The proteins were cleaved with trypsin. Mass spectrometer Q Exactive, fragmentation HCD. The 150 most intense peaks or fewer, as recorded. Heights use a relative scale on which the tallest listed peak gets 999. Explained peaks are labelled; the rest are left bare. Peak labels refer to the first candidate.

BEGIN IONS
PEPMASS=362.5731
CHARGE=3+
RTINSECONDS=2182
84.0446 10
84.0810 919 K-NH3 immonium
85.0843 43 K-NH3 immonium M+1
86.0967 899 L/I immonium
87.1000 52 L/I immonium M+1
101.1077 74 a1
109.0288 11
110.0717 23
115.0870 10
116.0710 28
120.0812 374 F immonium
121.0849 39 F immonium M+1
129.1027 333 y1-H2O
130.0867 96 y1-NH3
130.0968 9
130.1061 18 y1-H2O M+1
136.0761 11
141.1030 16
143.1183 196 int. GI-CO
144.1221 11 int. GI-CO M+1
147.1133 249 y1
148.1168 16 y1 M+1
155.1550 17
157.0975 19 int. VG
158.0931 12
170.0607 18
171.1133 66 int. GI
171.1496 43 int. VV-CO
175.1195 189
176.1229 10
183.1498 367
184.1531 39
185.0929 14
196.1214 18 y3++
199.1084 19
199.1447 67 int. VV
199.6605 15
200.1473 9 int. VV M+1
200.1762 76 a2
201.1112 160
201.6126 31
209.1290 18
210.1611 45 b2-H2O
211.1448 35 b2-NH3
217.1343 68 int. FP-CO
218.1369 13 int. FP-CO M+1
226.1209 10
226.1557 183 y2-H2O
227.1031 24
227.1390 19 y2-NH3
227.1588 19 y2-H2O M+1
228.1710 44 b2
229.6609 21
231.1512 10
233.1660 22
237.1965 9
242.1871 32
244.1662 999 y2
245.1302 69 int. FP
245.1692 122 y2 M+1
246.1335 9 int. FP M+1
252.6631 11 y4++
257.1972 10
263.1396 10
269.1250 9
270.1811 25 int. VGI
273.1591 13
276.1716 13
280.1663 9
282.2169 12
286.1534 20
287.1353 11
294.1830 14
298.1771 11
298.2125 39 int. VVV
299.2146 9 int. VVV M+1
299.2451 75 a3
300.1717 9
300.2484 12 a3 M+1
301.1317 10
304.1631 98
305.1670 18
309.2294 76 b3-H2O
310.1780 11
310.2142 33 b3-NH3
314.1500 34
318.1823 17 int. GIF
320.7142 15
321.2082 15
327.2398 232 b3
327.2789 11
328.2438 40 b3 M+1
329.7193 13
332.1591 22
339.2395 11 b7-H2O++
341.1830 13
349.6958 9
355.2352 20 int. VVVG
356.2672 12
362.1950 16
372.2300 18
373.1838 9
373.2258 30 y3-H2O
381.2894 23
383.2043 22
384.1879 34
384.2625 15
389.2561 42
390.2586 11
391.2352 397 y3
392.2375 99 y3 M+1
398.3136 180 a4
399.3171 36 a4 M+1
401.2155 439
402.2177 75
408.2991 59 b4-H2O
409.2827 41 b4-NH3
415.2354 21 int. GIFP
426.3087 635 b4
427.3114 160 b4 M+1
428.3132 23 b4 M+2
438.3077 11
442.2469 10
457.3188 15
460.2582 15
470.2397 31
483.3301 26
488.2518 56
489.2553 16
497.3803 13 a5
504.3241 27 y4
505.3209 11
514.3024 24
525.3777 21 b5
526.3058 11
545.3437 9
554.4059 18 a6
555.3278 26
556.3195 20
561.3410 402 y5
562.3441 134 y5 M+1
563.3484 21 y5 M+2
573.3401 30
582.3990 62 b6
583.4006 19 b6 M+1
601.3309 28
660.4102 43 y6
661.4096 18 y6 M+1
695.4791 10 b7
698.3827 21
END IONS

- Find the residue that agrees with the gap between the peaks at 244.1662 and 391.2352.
  The difference is 147.0690, which corresponds to phenylalanine (F), residue mass 147.0684.

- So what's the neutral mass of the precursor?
  1084.697 Da. Working: subtract the proton mass 1.00728 from the m/z, then multiply by 3.

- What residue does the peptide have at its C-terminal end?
  K (lysine).

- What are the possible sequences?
  KVVVVGIFPK [confident, 99%]
Further peaks fit a co-eluting peptide: IKFPSLPER [z=3] - y1 175.1195, b2 242.1871, y2 304.1631, b3 389.2561, y3 401.2155, y4 514.3024, b5 573.3401, y5 601.3309, y6 698.3827